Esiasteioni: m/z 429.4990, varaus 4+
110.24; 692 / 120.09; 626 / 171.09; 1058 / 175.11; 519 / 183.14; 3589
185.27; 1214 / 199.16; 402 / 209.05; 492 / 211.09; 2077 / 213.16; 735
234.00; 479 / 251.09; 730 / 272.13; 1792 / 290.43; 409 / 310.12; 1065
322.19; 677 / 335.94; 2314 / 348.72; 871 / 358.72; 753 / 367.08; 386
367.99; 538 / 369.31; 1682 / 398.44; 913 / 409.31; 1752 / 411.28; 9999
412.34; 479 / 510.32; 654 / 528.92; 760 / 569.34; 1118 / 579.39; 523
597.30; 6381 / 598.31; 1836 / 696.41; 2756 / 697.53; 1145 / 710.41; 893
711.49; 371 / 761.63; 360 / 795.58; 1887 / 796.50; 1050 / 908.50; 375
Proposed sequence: LHAAFGLPIVVSTHPR
Confidence: 0.99
Molecular formula: C80H127N23O19 | Calculated mass: 1713.9679 Da | Precursor error: -0.6 ppm | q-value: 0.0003 | Source protein: UDP-N-acetylglucosamine 2-epimerase (TK0001_1609, A0A2N9ALI2) | Protein positions: 224-239 | Taxon: Methylorubrum extorquens | Precursor neutral mass: 1713.967 Da | Residues whose order the peaks leave open: L1-H2, A4-L7, V11-T13
Peak assignments:
110.24; 692 ? / 120.09; 626 Imm-F / 171.09; 1058 ? / 175.11; 519 y1 / 183.14; 3589 ?
185.27; 1214 ? / 199.16; 402 ? / 209.05; 492 ? / 211.09; 2077 ? / 213.16; 735 ?
234.00; 479 ? / 251.09; 730 b2 / 272.13; 1792 y2 / 290.43; 409 ? / 310.12; 1065 ?
322.19; 677 b3 / 335.94; 2314 y9 3+ / 348.72; 871 y6 2+ / 358.72; 753 ? / 367.08; 386 ?
367.99; 538 ? / 369.31; 1682 ? / 398.44; 913 y7 2+ / 409.31; 1752 y3 / 411.28; 9999 ?
412.34; 479 ? / 510.32; 654 ? / 528.92; 760 ? / 569.34; 1118 a6 / 579.39; 523 ?
597.30; 6381 y5 or b6 / 598.31; 1836 ? / 696.41; 2756 y6 / 697.53; 1145 ? / 710.41; 893 b7
711.49; 371 b7 13C / 761.63; 360 ? / 795.58; 1887 y7 / 796.50; 1050 y7 13C / 908.50; 375 y8

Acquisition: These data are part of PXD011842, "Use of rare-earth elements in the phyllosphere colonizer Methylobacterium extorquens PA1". The sample is from Methylorubrum extorquens PA1. Sample conditions: strain: PA1; material: bacterial cells. enzyme=trypsin. Fragmentation was carried out by HCD, with Orbitrap Fusion as the instrument. Fragment masses are of low resolution, good to about 0.5 m/z.